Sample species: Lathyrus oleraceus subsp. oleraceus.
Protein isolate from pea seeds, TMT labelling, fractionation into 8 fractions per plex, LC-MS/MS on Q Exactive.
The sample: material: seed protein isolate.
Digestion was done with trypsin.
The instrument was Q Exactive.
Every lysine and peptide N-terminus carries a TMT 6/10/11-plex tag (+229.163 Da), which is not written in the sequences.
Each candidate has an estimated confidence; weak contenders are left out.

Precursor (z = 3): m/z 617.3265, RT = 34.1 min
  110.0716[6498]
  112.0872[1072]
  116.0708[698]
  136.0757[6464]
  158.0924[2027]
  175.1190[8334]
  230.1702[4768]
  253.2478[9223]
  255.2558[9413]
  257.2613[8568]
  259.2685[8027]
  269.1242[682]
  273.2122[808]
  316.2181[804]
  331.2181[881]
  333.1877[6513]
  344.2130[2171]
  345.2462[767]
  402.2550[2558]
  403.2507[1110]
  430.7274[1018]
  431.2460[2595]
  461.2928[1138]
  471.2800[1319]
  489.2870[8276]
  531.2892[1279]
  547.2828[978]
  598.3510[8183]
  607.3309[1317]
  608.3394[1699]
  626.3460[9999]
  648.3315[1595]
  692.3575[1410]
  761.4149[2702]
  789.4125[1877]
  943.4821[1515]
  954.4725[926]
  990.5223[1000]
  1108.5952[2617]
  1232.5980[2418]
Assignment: TASHYATQLTVDGTR
How sure: 0.99
PTMs: only the fixed ones
Bonds covered: 11 of 14
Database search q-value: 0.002
Observed mass: 1848.958 Da
Stretches of unproven order: T7-Q8, V11-D12, G13-T14
Assignments:
mz,ion
110.0716,imm(H)
112.0872,imm(R-NH3)
136.0757,imm(Y)
158.0924,y1-NH3
175.1190,y1
230.1702,intact tag
331.2181,b1
333.1877,y3
402.2550,b2
430.7274,b6++
461.2928,a3
471.2800,b3-H2O
489.2870,b3
547.2828,y5
598.3510,a4
608.3394,b4-H2O
626.3460,b4
648.3315,y6
761.4149,y7
789.4125,b5
943.4821,b7-H2O
990.5223,y9